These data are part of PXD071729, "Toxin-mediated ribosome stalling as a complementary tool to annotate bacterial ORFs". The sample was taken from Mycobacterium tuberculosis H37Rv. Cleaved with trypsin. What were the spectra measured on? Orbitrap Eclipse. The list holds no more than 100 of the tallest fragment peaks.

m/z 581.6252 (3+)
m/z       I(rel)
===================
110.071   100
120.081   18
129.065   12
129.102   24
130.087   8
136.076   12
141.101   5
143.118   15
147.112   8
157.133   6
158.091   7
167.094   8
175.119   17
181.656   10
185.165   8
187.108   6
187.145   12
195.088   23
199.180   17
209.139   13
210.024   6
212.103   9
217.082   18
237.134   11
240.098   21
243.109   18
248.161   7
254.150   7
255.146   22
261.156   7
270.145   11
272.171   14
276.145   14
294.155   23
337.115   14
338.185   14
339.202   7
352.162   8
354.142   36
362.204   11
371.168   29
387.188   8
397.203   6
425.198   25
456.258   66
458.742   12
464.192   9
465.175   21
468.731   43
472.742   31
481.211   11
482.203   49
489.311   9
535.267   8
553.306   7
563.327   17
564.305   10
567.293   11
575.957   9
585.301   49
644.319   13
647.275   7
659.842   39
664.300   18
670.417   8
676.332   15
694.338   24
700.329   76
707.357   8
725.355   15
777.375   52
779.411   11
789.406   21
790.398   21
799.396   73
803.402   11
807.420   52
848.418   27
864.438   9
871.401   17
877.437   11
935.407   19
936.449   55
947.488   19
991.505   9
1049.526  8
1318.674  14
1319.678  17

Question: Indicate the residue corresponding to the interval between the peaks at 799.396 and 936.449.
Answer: The gap amounts to 137.053; the matching residue is histidine (H) at residue mass 137.059.

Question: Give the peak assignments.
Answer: 175.119 = y1, 272.171 = y2, 456.258 = y4, 585.301 = y5, 700.329 = y6, 799.396 = y7, 936.449 = y8, 468.731 = y8^2+, 1049.526 = y9, 1318.674 = y12, 659.842 = y12^2+, 725.355 = y13^2+, 803.402 = y15^2+, 195.088 = b2, 294.155 = b3, 425.198 = b4, 694.338 = b7, 807.420 = b8, 472.742 = b9^2+, 644.319 = b12^2+, 158.091 = y1-NH3, 255.146 = y2-NH3, 567.293 = y5-H2O, 276.145 = b3-H2O, 676.332 = b7-H2O, 789.406 = b8-H2O, 167.094 = a2, 397.203 = a4, 575.957 = precursor-NH3^3+, 209.139 = HV-CO internal, 237.134 = HV internal, 270.145 = PAT internal, 352.162 = HVD internal, 110.071 = H immonium, 1319.678 = y12 M+1

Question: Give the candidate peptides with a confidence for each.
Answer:
- HGVMPATLHVDEPSPR - high

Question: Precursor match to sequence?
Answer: The expected m/z is 581.6263, making the error -1.8 ppm.

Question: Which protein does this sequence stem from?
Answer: Putative inactive phenolphthiocerol synthesis polyketide synthase type I Pks15 (pks15, P96284), residues 410 to 425.